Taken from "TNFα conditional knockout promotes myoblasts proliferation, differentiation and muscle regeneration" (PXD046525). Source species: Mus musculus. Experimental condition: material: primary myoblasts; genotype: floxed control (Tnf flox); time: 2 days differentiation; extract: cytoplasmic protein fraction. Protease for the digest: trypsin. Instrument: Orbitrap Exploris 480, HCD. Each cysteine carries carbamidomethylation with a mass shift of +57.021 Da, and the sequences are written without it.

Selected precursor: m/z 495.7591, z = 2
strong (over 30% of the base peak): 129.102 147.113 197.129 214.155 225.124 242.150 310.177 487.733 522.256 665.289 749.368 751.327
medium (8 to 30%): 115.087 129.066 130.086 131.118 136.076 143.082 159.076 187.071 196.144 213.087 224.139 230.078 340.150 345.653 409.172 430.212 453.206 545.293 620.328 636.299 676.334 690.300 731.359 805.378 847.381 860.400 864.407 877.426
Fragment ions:
129.102,y1-H2O
130.086,y1-NH3
147.113,y1
214.155,a2
224.139,b2-H2O
225.124,b2-NH3
242.150,b2
430.212,y8-H2O^2
545.293,y5-H2O
620.328,y6
731.359,y7-H2O
749.368,y7
860.400,y8-NH3
877.426,y8
Candidates:
- LQEGSESLK [high, 99%]
Modifications: none
Monoisotopic mass: 989.5029 Da
Error: +0.7 ppm
Matched intensity: 32%
Bond coverage: 4 of 8
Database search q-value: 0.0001
Observed mass: 989.504 Da
Likely interfering peptide: QIDNPDYK [z=2] - y2 310.177, y4 522.256, y5 636.299, y6 751.327, y7 864.407